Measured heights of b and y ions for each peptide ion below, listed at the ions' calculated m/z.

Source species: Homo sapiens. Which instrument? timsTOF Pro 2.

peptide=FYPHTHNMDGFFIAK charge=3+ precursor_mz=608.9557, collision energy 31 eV
331.2340|48% [y3]
478.3024|55% [y4]
590.2844|55% [y10²⁺]
640.8082|75% [y11²⁺]
674.2824|100% [b11²⁺]
682.3923|57% [y6]
709.3377|50% [y12²⁺]
757.8641|68% [y13²⁺]
783.3573|34% [b6]
797.4192|46% [y7]
839.3958|48% [y14²⁺]
897.4002|47% [b7]
928.4597|31% [y8]
1042.5027|46% [y9]
1179.5615|30% [y10]
1280.6093|32% [y11]

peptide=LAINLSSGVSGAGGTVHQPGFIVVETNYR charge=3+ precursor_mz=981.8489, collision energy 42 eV
412.2554|100% [b4]
553.2729|59% [y4]
612.3715|64% [b6]
699.4036|37% [b7]
756.4250|33% [b8]
780.4019|46% [y13²⁺]
781.3839|37% [y6]
873.9603|6% [b19²⁺]
937.4814|71% [y17²⁺]
1045.0267|44% [y20²⁺]
1123.0717|37% [y22²⁺]
1166.5876|45% [y23²⁺]
1210.1036|22% [y24²⁺]
1422.7375|38% [y12]

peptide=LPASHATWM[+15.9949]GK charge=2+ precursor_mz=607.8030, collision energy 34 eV
282.1812|36% [b3]
351.1697|50% [y3]
369.2133|82% [b4]
506.2722|55% [b5]
537.2490|60% [y4]
577.3093|73% [b6]
638.2966|68% [y5]
678.3569|68% [b7]
709.3338|100% [y6]
846.3927|92% [y7]
864.4363|40% [b8]
933.4247|50% [y8]
1004.4619|67% [y9]
1011.4717|35% [b9]